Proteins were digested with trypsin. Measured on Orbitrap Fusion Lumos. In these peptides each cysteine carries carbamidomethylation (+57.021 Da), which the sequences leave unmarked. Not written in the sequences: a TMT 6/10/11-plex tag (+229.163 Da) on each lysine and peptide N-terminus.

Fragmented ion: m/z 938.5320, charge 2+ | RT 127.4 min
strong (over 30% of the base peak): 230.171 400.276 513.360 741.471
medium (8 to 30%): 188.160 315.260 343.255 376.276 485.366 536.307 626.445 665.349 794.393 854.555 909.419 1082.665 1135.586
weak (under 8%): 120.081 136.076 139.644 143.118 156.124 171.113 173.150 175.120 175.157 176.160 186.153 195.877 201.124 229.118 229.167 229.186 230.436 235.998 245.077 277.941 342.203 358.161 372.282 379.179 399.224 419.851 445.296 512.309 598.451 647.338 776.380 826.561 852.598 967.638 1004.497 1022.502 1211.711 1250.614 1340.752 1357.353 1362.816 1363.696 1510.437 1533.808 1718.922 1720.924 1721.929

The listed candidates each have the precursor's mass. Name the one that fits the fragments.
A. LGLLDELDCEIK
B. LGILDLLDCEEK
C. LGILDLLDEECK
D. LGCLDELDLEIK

C
Matched b and y ions per candidate: 10 for A, 16 for B, 20 for C and 4 for D.

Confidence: 99%
Assigned peaks: 376.276 = y1, 536.307 = y2, 665.349 = y3, 794.393 = y4, 909.419 = y5, 1022.502 = y6, 1135.586 = y7, 1250.614 = y8, 1363.696 = y9, 1533.808 = y11, 343.255 = b1, 400.276 = b2, 513.360 = b3, 626.445 = b4, 741.471 = b5, 854.555 = b6, 967.638 = b7, 1082.665 = b8, 1211.711 = b9, 1340.752 = b10, 647.338 = y3-H2O, 776.380 = y4-H2O, 1004.497 = y6-H2O, 315.260 = a1, 372.282 = a2, 485.366 = a3, 598.451 = a4, 826.561 = a6, 143.118 = GI-CO internal, 171.113 = GI internal, 201.124 = LD-CO internal, 229.118 = LD internal, 245.077 = DE internal, 342.203 = ILD internal, 358.161 = LDE internal, 399.224 = GILD internal, 230.171 = intact tag